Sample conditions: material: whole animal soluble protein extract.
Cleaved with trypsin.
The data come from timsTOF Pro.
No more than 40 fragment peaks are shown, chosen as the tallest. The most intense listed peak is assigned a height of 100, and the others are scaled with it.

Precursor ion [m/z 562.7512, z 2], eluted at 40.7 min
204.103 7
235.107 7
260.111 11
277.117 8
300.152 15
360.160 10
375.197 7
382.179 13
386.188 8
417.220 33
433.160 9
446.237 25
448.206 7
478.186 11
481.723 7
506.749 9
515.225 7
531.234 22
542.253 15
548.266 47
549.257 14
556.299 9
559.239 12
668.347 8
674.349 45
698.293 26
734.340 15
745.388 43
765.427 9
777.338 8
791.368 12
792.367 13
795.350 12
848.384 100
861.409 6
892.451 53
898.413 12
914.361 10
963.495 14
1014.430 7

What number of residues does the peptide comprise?
A total of 9 residues.

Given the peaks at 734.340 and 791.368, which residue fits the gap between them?
Peak-to-peak difference 57.028; matches glycine (G), residue mass 57.021.

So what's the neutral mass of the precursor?
1123.488 Da. Working: subtract the proton mass 1.00728 from the m/z, then multiply by 2.

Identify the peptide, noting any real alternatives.
EFGGWMQNR - 99%

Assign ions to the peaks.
[(277.12, "b2"), (417.22, "y3"), (531.23, "y4-NH3"), (548.27, "y4"), (559.24, "b5-H2O"), (734.34, "y5"), (791.37, "y6"), (848.38, "y7")]

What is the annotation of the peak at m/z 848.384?
Ion: y7. m/z: 848.384. Corresponds to the last 7 residues (GGWMQNR), charge 1+.

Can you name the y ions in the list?
y3, y4, y5, y6 and y7.

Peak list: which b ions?
b2.